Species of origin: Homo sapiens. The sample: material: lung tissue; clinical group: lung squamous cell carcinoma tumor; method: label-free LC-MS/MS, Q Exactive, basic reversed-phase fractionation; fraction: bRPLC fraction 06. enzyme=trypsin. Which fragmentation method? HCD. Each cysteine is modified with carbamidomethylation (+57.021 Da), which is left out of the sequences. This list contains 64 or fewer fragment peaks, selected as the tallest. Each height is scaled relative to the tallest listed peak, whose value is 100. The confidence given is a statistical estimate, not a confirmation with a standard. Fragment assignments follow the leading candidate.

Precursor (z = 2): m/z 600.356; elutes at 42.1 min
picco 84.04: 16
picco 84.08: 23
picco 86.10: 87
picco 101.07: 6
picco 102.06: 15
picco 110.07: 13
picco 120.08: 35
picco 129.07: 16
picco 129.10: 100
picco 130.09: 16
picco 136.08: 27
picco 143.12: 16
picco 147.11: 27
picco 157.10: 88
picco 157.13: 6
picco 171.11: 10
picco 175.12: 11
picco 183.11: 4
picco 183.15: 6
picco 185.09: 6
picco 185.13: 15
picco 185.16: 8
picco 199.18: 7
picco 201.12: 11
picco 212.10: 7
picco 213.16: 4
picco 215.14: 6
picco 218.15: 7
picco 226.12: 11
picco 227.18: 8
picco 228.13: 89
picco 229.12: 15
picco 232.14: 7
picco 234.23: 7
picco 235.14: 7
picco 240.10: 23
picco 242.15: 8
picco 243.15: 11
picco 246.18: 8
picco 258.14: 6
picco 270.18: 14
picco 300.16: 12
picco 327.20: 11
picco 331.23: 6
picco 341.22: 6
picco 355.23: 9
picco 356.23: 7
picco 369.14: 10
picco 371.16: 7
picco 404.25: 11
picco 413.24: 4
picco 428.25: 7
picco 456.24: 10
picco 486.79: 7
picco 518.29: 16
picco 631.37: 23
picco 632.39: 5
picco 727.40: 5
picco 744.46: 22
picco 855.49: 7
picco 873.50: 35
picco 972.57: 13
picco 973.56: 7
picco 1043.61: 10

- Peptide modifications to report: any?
  Yes, the peptide bears carbamylation on the N-terminus.

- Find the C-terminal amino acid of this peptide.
  Lysine, i.e. K.

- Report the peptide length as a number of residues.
  Residue count: 10.

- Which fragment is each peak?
  147.11 → y1
404.25 → y3
518.29 → y4
631.37 → y5
744.46 → y6
873.50 → y7
972.57 → y8
486.79 → y8^2
1043.61 → y9
157.10 → b1
228.13 → b2
327.20 → b3
456.24 → b4
130.09 → y1-NH3
258.14 → y2-H2O
855.49 → y7-H2O
428.25 → y7-H2O^2
129.10 → a1
143.12 → internal AV-CO
171.11 → internal AV
199.18 → internal IL-CO
201.12 → internal VE-CO
227.18 → internal IL
229.12 → internal VE
300.16 → internal AVE
341.22 → internal ILN
356.23 → internal LNK
413.24 → internal AVEI
84.04 → imm E-H2O
84.08 → imm K-NH3
86.10 → imm L/I
102.06 → imm E

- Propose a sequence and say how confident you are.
  [Carbamyl]-LAVEILNKEK
Confidence: 0.99

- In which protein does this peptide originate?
  Interferon-induced, double-stranded RNA-activated protein kinase (EIF2AK2, P19525), residues 70 to 79.

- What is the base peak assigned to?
  m/z 129.10 is a1: the first residue (L), charge 1+, minus CO.

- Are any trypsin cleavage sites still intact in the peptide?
  Missed cleavages: 1; C-terminal to K8.